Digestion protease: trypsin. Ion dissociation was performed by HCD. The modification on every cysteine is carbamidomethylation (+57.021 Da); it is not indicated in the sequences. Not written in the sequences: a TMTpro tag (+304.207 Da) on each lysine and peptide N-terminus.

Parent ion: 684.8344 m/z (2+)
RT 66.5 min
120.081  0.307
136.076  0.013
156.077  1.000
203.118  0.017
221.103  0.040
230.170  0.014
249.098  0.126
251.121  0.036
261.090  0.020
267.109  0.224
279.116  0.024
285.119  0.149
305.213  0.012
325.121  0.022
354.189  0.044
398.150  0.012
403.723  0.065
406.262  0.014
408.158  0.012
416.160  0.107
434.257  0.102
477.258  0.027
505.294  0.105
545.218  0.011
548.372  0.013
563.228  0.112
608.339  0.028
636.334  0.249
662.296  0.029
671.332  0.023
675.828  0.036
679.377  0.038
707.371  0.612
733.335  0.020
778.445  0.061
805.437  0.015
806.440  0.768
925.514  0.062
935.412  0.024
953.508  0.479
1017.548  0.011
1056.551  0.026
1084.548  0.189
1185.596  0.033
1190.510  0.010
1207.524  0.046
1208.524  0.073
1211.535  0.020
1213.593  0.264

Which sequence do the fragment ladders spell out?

Charge 2+ and m/z 684.8344 put the neutral mass of the precursor at 1367.654 Da.

Here is the y series, read from the C-terminus and starting from water plus a proton (19.018):
y1 156.077: +137.059 = H
y2 285.119: +129.042 = E
y3 416.160: +131.041 = M
y4 563.228: +147.068 = F
y5 662.296: +99.068 = V
y6 733.335: +71.039 = A
y8 935.412: +202.077 = possibly A + M, or D + S, or T + T
Beyond the last y ion, up to the whole peptide (MH+): 433.25 = E with the terminal +304.21

b series, read from the N-terminus, starting from a proton (1.007):
b1 434.257: +433.250 = E with the terminal +304.21
b2 505.294: +71.037 = A
b3 636.334: +131.040 = M
b4 707.371: +71.037 = A
b5 806.440: +99.069 = V
b6 953.508: +147.068 = F
b7 1084.548: +131.040 = M
b8 1213.593: +129.045 = E
From: last b ion; to: whole peptide (MH+ - H2O); difference: 137.06 = H

Peptide match EAMAVFMEH; calc. mass 1367.654 Da.

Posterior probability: 99%
What each peak is: 156.077 y1, 285.119 y2, 416.160 y3, 563.228 y4, 662.296 y5, 733.335 y6, 935.412 y8, 434.257 b1, 505.294 b2, 636.334 b3, 707.371 b4, 806.440 b5, 953.508 b6, 1084.548 b7, 1213.593 b8, 267.109 y2-H2O, 398.150 y3-H2O, 545.218 y4-H2O, 406.262 a1, 608.339 a3, 679.377 a4, 778.445 a5, 925.514 a6, 1056.551 a7, 1185.596 a8, 675.828 precursor-H2O(2+), 251.121 internal FM-CO, 261.090 internal ME, 279.116 internal FM, 408.158 internal FME, 120.081 imm. F, 305.213 tag ion